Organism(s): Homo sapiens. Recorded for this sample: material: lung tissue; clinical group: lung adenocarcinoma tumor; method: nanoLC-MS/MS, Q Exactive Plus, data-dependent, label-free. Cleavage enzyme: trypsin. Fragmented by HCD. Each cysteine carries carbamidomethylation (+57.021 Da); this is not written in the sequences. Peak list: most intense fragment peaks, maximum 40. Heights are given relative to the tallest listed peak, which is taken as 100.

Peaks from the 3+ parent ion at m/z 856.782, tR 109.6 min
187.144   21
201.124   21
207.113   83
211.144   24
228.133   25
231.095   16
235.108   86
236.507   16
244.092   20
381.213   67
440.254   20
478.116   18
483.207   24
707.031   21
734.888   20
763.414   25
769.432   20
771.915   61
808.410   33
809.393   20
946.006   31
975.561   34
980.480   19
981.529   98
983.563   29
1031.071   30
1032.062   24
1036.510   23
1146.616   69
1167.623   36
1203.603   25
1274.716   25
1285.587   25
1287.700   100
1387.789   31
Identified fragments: {"y(3)": 381.21, "y(6)": 769.43, "y(8)": 983.56, "y(9)": 1146.62, "y(10)": 1274.72, "y(11)": 1387.79, "y(16) 2+": 946.01, "y(17) 2+": 981.53, "y(18) 2+": 1031.07, "b(2)": 235.11, "b(21) 2+": 1167.62, "a(2)": 207.11, "QV internal": 228.13}
Call: YAGSQVASTSEVLKYTLFQIFSK as its M+1 isotope
ID confidence: 80%
Close rivals: YAGSQ[+0.9840]VASTSEVLKYTLFQIFSK - 10%
Organism: Homo sapiens